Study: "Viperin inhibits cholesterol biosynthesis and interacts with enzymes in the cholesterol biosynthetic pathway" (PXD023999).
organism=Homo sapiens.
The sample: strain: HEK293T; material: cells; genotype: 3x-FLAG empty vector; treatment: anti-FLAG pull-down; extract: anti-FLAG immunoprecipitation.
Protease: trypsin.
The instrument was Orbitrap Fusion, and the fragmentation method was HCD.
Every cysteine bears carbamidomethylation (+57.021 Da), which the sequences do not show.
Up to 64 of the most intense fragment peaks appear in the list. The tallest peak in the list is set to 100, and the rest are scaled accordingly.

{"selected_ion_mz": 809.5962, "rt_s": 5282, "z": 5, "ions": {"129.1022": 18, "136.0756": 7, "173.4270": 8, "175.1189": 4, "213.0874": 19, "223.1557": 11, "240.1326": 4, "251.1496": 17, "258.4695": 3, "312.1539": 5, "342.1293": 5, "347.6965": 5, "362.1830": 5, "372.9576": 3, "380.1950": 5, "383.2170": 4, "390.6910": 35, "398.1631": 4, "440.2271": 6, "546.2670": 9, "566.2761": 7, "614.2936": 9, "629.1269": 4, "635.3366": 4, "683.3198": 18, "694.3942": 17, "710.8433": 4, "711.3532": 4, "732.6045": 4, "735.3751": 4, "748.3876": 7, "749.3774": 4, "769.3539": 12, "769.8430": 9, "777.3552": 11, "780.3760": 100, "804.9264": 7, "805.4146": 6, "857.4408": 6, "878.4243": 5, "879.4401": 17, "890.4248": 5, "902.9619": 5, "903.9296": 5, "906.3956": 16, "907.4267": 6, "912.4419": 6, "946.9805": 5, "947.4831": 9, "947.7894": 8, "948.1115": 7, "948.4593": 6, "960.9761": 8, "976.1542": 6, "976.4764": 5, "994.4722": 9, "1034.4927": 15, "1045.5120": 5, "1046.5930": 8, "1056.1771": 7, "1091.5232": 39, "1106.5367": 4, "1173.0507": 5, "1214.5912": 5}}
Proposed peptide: HLESFYEKPPPGLIKEDETKPEDCIPDVPGNEHAR [good, 90%]
PTMs: only the fixed ones
Calculated mass: 4042.9371 Da
Order taken from the database: H1-L2, S4-F5, P10-L13, K15-I25, G30-E32, H33-A34
Ion assignments: 780.3760 (y7); 1091.5232 (y10); 390.6910 (y7^2); 213.0874 (internal-PD); 683.3198 (y6); 879.4401 (y8); 251.1496 (b2); 906.3956 (b7); 1034.4927 (b8); 223.1557 (a2); 777.3552 (b6); 994.4722 (y9); 546.2670 (y10^2); 614.2936 (b5); 566.2761 (b9^2); 804.9264 (b14^2); 748.3876 (b13^2); 136.0756 (imm. Y); 440.2271 (y8^2); 342.1293 (internal-PED); 362.1830 (b3-H2O); 380.1950 (b3); 312.1539 (internal-PDV); 175.1189 (y1); 383.2170 (y3)